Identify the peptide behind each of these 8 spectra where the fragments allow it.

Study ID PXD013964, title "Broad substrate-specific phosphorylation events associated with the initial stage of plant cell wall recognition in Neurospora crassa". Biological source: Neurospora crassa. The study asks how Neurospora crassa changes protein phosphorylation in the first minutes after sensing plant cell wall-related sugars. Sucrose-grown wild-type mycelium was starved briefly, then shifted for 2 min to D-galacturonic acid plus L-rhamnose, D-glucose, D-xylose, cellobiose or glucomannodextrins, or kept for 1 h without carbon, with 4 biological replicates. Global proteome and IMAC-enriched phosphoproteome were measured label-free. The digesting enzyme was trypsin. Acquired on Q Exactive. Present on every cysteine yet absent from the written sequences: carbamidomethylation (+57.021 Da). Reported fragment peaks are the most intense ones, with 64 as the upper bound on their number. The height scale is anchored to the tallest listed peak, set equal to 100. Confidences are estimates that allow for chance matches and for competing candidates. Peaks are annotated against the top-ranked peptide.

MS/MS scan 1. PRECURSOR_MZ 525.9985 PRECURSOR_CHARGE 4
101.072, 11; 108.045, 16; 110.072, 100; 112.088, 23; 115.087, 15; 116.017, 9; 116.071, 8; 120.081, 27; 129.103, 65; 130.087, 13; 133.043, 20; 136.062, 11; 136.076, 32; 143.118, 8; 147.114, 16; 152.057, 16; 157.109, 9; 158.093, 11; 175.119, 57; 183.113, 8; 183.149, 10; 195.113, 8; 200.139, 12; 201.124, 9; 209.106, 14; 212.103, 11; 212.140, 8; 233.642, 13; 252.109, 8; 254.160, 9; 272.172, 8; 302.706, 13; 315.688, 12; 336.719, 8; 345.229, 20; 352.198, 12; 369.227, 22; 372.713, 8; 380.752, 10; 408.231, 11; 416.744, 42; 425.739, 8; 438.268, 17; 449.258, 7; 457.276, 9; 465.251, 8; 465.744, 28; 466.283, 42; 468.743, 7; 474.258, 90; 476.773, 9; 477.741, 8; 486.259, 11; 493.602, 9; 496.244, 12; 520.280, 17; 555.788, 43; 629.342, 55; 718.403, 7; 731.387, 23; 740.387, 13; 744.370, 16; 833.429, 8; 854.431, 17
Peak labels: y1 +R at 175.119, y3 +GL at 345.229, y7 at 740.387, y8 +N at 854.431, y9++ +H at 496.244, b2 +KA at 200.139, y1-H2O at 157.109, y1-NH3 at 158.093, y4-NH3 at 465.251, b2-NH3 at 183.113, int. GHG at 252.109, imm(Q) at 101.072, imm(H) at 110.072, imm(R-NH3) at 112.088
Top hit: KASMNS(+79.97)IQVAHNSNGHGLR - 0.65; KAS(+79.97)MNSIQVAHNSNGHGLR - 0.25
Too few site-determining ions to place the modification firmly.
Protein's organism: Neurospora crassa

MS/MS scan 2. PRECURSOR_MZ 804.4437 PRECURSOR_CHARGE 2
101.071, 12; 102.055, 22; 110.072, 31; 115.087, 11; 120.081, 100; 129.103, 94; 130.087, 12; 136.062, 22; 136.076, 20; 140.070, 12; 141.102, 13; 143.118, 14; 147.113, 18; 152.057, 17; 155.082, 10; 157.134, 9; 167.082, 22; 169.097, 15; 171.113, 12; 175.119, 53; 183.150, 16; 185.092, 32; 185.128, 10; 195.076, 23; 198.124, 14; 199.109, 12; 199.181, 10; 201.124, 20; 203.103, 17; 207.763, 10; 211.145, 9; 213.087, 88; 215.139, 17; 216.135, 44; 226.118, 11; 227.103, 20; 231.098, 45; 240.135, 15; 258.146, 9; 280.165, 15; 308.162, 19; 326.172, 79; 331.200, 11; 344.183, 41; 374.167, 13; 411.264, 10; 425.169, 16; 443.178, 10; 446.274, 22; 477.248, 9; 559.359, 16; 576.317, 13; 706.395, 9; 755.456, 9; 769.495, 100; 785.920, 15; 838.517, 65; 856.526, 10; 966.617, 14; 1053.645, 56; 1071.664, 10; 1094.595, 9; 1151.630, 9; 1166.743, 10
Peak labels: y1 +R at 175.119, y4 +SAL at 446.274, y5 +L at 559.359, y7 +PI at 769.495, y10 +SKS(+79.97) at 1151.630, y10++ at 576.317, b2 +ET at 231.098, b3 +L at 344.183, y8-H3PO4 at 838.517, y9-H3PO4 at 966.617, y10-H3PO4 at 1053.645, y11-H3PO4 at 1166.743, b2-H2O at 213.087, b3-H2O at 326.172, a1 at 102.055, a2 at 203.103, prec-H3PO4++ at 755.456, int. AL-CO at 157.134, int. PI-CO at 183.150, int. AL at 185.128, int. SK-H2O at 198.124, int. IS at 201.124, int. PI at 211.145, int. TL at 215.139, int. SK at 216.135, int. PILS at 411.264
Top hit: ETLISKS(+79.97)PILSALR - 0.98
PTMs: phosphorylation on S7; Elemental formula: C68H123N18O24P; Protein's organism: Neurospora crassa

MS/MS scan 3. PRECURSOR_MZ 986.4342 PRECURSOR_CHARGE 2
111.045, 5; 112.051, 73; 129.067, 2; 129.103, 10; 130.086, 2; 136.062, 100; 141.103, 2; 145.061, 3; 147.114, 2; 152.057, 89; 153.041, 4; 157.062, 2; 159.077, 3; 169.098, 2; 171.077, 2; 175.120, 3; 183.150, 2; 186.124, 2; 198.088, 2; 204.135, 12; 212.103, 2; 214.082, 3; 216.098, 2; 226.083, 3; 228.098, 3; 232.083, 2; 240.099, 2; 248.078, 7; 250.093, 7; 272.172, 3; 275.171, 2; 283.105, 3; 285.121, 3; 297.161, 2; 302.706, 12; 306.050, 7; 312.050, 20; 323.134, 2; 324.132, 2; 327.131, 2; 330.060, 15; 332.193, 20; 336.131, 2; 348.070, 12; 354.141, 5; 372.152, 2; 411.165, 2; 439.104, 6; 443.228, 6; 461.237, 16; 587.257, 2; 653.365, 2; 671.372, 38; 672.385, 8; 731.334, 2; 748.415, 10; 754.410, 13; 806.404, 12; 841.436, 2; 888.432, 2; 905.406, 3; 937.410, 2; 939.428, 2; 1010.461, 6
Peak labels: y1 +K at 147.114, y2 +G at 204.135, y3 +A at 275.171, y4 +G at 332.193, y5 +E at 461.237, y7 +PI at 671.372, y9 +ST(+79.97) at 939.428, y10 +A at 1010.461, b2 +GS at 145.061, y1-H2O at 129.103, y1-NH3 at 130.086, y2-H2O at 186.124, y5-H2O at 443.228, y7-H2O at 653.365, y8-H3PO4 at 754.410, y9-H3PO4 at 841.436, y20-H2O++ at 905.406, b3-H2O at 214.082, b5-H2O at 372.152, int. SAG-H2O at 198.088, int. SAG at 216.098
Top hit: GSSSAGGTSGNVAST(+79.97)PIEGAGK - 0.80; GSSSAGGTSGNVAS(+79.97)TPIEGAGK - 0.10
Too few site-determining ions to place the modification firmly.
Protein's organism: Neurospora crassa

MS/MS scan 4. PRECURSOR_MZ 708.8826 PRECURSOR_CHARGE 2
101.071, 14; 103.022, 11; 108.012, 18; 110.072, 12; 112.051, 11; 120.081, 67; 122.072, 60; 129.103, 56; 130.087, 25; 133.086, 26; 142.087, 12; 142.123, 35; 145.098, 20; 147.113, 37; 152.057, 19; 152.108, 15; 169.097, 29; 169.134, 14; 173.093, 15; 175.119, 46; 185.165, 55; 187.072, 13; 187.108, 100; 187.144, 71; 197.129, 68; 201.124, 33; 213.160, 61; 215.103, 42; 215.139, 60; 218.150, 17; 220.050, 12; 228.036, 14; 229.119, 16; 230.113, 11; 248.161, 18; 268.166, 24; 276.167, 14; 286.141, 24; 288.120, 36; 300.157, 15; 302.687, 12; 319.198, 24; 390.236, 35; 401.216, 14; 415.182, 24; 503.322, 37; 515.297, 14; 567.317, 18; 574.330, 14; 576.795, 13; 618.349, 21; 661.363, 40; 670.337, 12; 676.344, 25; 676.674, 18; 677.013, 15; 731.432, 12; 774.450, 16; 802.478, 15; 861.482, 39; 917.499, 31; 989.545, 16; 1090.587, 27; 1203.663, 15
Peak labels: y1 +K at 147.113, y2 +T at 248.161, y3 +A at 319.198, y4 +A at 390.236, y5 +I at 503.322, y6 +D at 618.349, y7 +L at 731.432, y8 +A at 802.478, y9 +D at 917.499, b2 +LT at 215.139, y1-H2O at 129.103, y1-NH3 at 130.087, b2-H2O at 197.129, b3-H2O at 268.166, a2 at 187.144, int. ADV at 286.141, int. TAD at 288.120, int. DAL at 300.157, int. DALD at 415.182
Top hit: LTADVDALDIAATK - 0.99
PTMs: none; Elemental formula: C61H105N15O23; Protein's organism: Neurospora crassa

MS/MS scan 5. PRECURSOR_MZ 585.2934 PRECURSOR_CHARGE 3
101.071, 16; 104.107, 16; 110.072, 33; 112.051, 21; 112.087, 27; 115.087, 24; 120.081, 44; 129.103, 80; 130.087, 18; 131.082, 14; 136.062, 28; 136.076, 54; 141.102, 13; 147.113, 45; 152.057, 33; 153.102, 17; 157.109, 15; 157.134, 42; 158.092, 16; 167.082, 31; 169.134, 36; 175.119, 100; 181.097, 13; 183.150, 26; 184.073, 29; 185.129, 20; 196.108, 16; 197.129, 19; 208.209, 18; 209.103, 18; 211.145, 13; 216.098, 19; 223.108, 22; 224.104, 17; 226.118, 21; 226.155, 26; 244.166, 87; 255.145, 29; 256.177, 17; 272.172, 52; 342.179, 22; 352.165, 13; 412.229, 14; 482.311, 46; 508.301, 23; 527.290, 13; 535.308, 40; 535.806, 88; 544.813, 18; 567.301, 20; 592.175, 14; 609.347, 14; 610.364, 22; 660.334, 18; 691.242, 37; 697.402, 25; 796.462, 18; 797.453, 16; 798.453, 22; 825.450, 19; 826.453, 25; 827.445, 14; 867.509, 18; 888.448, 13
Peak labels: y1 +R at 175.119, y2 +P at 272.172, y4 +PL at 482.311, y5 +Q at 610.364, y6 +S at 697.402, y7 +V at 796.462, y8 +A at 867.509, b2 +HA at 209.103, b5 +S(+79.97)SE at 592.175, b6 +V at 691.242, y1-H2O at 157.109, y1-NH3 at 158.092, y2-NH3 at 255.145, imm(Q) at 101.071, imm(H) at 110.072, imm(R-NH3) at 112.087
Top hit: HAS(+79.97)SEVPVAVSQPLPR - 0.60; HASS(+79.97)EVPVAVSQPLPR - 0.35
Too few site-determining ions to place the modification firmly.
Protein's organism: Neurospora crassa

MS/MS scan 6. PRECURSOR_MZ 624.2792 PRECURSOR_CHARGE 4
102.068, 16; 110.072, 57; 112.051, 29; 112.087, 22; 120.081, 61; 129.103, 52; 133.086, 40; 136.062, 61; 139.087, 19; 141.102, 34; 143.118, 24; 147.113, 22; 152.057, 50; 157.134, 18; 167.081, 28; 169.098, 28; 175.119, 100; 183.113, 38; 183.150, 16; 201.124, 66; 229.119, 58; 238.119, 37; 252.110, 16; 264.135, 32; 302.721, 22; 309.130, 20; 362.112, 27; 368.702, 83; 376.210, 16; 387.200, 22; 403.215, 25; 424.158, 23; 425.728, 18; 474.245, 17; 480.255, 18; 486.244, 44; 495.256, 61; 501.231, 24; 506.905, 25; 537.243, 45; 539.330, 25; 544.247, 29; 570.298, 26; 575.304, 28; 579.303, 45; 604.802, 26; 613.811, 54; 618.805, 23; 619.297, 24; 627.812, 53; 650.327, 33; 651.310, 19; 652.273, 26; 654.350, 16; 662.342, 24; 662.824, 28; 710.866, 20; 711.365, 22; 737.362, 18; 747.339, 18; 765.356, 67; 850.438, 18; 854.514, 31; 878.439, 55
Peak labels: y1 +R at 175.119, y6++ at 368.702, y9++ +PSS(+79.97) at 544.247, b2 +LD at 229.119, b6 at 651.310, b7 +N at 765.356, b8 +L at 878.439, y7-H3PO4++ at 403.215, y9-H3PO4++ at 495.256, y11-H3PO4++ at 579.303, b7-H2O at 747.339, a2 at 201.124, a7 at 737.362, a8 at 850.438, int. GHN at 309.130, int. PPS(+79.97) at 362.112, int. DGHN at 424.158, imm(H) at 110.072, imm(R-NH3) at 112.087
Top hit: LDLDGHNLPPS(+79.97)PAPSS(+79.97)PHNGRR - 0.85
PTMs: phosphorylation on S11 and phosphorylation on S16; Elemental formula: C99H158N34O38P2; Protein's organism: Neurospora crassa

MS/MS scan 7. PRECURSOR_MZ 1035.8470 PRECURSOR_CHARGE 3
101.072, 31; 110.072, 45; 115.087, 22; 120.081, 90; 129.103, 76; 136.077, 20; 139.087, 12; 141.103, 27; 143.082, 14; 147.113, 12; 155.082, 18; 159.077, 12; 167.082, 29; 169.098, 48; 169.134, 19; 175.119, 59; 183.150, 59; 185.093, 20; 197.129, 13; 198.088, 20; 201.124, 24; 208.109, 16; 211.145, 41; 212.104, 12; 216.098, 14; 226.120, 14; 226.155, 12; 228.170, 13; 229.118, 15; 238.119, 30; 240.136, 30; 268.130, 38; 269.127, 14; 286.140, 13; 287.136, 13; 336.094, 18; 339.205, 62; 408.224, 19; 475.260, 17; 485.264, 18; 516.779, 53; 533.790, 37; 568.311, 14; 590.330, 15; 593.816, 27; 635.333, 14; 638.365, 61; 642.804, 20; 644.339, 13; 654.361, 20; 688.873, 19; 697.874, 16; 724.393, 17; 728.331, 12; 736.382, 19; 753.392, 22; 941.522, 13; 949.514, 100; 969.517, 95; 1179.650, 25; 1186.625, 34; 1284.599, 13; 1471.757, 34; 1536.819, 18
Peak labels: y1 +R at 175.119, y5 at 638.365, y6 +D at 753.392, y8 +PV at 949.514, y8++ at 475.260, y11 +PGT(+79.97) at 1284.599, y11++ at 642.804, b9 at 969.517, b9++ at 485.264, b10++ +P at 533.790, b11 +I at 1179.650, b11++ at 590.330, b12++ +Q at 654.361, b13++ +S at 697.874, b15 +AA at 1536.819, y9-H3PO4++ at 516.779, y11-H3PO4 at 1186.625, y11-H3PO4++ at 593.816, y12-H3PO4++ at 644.339, y13-NH3++ at 728.331, y14-H3PO4 at 1471.757, y14-H3PO4++ at 736.382, b3-H2O++ at 141.103, b13-H2O++ at 688.873, b14-H2O++ at 724.393, a9 at 941.522, int. AA-CO at 115.087, int. AA at 143.082, int. PG at 155.082, int. SA at 159.077, int. PS-H2O at 167.082, int. AP at 169.098, int. PV-CO at 169.134, int. LP-CO at 183.150, int. PS at 185.093, int. PV at 197.129, int. QS-H2O at 198.088, int. LP at 211.145, int. QS at 216.098, int. AAP at 240.136, int. PST-H2O at 268.130, int. QSA-H2O at 269.127, int. PST at 286.140, int. QSA at 287.136, int. PGT(+79.97) at 336.094, int. PIQ at 339.205, int. PIQSAA at 568.311, imm(Q) at 101.072, imm(H) at 110.072, imm(F) at 120.081
Top hit: KLGHSEFGLPIQSAAPSTPGT(+79.97)PVDSTFKR - 0.90
PTMs: phosphorylation on T21; Elemental formula: C135H214N37O45P; Protein's organism: Neurospora crassa

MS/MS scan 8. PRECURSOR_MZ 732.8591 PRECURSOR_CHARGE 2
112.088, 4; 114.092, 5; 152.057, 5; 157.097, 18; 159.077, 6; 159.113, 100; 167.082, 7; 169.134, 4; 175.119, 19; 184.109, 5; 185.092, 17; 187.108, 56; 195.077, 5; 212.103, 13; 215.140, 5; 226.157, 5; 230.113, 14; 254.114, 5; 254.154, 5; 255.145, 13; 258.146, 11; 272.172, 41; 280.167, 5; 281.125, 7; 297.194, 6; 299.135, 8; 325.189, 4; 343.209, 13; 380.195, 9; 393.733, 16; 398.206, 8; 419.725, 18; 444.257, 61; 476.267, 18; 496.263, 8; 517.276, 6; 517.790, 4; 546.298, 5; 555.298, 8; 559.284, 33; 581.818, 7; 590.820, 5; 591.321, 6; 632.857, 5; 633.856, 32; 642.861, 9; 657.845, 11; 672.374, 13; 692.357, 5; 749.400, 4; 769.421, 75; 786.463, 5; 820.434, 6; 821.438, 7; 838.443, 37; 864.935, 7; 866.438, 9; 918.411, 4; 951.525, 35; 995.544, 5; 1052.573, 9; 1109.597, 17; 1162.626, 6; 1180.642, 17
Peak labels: y1 +R at 175.119, y2 +P at 272.172, y3 +A at 343.209, y4 +T at 444.257, y5 +D at 559.284, y6 +I at 672.374, y7 +P at 769.421, b2 +SV at 187.108, b3 +A at 258.146, y2-NH3 at 255.145, y8-H3PO4 at 838.443, y8-H2O at 918.411, y8-H3PO4++ at 419.725, y9-H3PO4 at 951.525, y9-H3PO4++ at 476.267, y10-H3PO4 at 1052.573, y11-H3PO4 at 1109.597, y11-H3PO4++ at 555.298, y12-H3PO4 at 1180.642, y12-H3PO4++ at 590.820, b5-H2O at 398.206, a2 at 159.113, int. GT at 159.077, int. AGT-H2O at 212.103, int. TL at 215.140, int. AGT at 230.113, imm(R-NH3) at 112.088, y12-H3PO4++ iso1 at 591.321
Top hit: SVAGTLS(+79.97)PIDTAPR - 0.99
PTMs: phosphorylation on S7; Elemental formula: C59H102N17O24P; Protein's organism: Neurospora crassa